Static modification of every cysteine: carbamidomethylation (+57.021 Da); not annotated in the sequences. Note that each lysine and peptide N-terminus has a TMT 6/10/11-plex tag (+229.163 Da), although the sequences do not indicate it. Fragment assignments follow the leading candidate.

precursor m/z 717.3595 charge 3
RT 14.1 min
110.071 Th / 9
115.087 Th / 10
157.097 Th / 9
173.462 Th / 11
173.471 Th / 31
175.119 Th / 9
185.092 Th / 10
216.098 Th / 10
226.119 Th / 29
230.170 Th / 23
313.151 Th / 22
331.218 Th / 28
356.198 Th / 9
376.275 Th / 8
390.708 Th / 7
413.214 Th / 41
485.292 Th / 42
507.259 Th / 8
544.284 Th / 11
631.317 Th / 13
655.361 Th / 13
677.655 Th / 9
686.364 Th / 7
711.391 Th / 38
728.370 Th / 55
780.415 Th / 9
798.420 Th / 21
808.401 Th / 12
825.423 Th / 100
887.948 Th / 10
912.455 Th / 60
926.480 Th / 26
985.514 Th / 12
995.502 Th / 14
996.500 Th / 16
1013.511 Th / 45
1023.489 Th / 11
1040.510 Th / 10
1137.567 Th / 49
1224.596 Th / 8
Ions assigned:
ion	m/z
internal SP-CO	157.097
y1	175.119
internal SP	185.092
internal SQ	216.098
internal PQ	226.119
cleaved tag	230.170
internal QSP	313.151
b1	331.218
y8++	413.214
b3	485.292
internal PQSPP	507.259
y5	544.284
y6	631.317
b5	711.391
y7	728.370
b6-H2O	780.415
b6	798.420
y8-NH3	808.401
y8	825.423
y9	912.455
b7	926.480
a8	985.514
b8-H2O	995.502
b8-H2O 13C	996.500
b8	1013.511
y10-NH3	1023.489
y10	1040.510
y11	1137.567
y12	1224.596
Candidates, best first:
1) TPGPESQSPQSPPSGPTNR - 0.99
Formula: C87[13C]4H145N26[15N]O33
Share of listed intensity explained: 86%
Neutral mass: 2149.057 Da
Residues whose order the peaks leave open: P2-G3, P4-E5, G15-N18

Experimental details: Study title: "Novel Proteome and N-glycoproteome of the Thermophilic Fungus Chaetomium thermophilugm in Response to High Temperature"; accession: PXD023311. The sample is from Thermochaetoides thermophila. The digesting enzyme was trypsin. Mass spectrometer: Q Exactive Plus. Fragmentation method: HCD.